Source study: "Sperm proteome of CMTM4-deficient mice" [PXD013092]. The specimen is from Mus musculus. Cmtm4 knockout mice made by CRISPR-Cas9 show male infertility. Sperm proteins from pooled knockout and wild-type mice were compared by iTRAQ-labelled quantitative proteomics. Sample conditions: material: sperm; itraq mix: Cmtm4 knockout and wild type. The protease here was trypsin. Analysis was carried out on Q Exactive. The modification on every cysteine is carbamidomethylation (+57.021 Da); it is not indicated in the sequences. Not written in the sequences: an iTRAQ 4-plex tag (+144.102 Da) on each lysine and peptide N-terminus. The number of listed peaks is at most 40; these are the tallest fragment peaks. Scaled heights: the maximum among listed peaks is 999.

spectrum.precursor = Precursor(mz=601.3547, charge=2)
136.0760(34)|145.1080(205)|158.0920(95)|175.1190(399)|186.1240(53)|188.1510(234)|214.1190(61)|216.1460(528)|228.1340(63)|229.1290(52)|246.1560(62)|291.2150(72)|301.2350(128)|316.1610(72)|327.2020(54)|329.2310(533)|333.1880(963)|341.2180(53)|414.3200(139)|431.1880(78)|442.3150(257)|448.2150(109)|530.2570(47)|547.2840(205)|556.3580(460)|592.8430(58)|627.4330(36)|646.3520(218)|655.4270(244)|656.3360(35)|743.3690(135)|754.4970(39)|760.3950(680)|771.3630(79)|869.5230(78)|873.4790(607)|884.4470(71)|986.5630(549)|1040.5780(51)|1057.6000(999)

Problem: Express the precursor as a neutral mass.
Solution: 1200.695 Da, calculated as (m/z − 1.00728) × 2.

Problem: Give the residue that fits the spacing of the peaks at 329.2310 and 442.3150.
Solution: The step is 113.0840; leucine or isoleucine (L/I) has residue mass 113.0841 and matches it.

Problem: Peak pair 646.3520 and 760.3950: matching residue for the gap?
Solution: The distance between the peaks is 114.0430, which fits the residue mass of asparagine (N), 114.0429.

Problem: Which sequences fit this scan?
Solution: ALLNVVDSAR (99%)

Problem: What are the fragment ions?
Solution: 333.1880 y3 | 760.3950 y7 | 873.4790 y8 | 986.5630 y9 | 329.2310 b2 | 216.1460 b1 | 556.3580 b4 | 175.1190 y1 | 442.3150 b3 | 655.4270 b5 | 188.1510 a1 | 646.3520 y6 | 547.2840 y5 | 145.1080 cleaved tag | 414.3200 a3 | 743.3690 y7-NH3 | 301.2350 a2 | 448.2150 y4 | 158.0920 y1-NH3 | 431.1880 y4-NH3 | 869.5230 b7 | 316.1610 y3-NH3 | 228.1340 int LN | 246.1560 y2 | 214.1190 int NV | 592.8430 precursor-NH3++ | 327.2020 int LNV | 186.1240 int NV-CO | 341.2180 int LLN | 229.1290 y2-NH3 | 530.2570 y5-NH3 | 754.4970 b6 | 627.4330 a5